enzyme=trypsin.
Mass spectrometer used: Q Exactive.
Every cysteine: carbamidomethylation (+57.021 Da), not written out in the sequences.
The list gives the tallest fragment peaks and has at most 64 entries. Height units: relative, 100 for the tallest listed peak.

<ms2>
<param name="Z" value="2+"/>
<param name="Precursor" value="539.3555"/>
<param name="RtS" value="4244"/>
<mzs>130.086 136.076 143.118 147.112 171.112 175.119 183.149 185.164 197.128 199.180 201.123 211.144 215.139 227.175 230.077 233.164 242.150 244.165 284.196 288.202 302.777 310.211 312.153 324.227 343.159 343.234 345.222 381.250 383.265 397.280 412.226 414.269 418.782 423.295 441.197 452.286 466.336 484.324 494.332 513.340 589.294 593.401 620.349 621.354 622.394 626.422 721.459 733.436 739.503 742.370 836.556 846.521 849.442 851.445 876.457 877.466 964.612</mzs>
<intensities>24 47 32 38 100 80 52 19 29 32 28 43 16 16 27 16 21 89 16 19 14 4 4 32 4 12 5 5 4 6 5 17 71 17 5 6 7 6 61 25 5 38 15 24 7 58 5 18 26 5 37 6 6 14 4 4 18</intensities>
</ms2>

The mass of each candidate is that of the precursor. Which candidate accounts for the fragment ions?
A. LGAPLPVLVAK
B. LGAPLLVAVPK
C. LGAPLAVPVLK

Option B: LGAPLLVAVPK.

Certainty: 99%
Identified fragments: 130.09 y1-NH3, 143.12 a2, 147.11 y1, 171.11 b2, 183.15 PL-CO internal, 197.13 VP internal, 199.18 LL-CO internal, 211.14 PL internal, 227.18 LL internal, 242.15 b3, 244.17 y2, 284.20 LVA internal, 324.23 PLL internal, 343.23 y3, 383.27 LVAV internal, 397.28 LLVA internal, 414.27 y4, 418.78 y8 2+, 423.30 PLLV internal, 452.29 b5, 494.33 PLLVA internal, 513.34 y5, 593.40 PLLVAV internal, 626.42 y6, 739.50 y7, 836.56 y8, 964.61 y10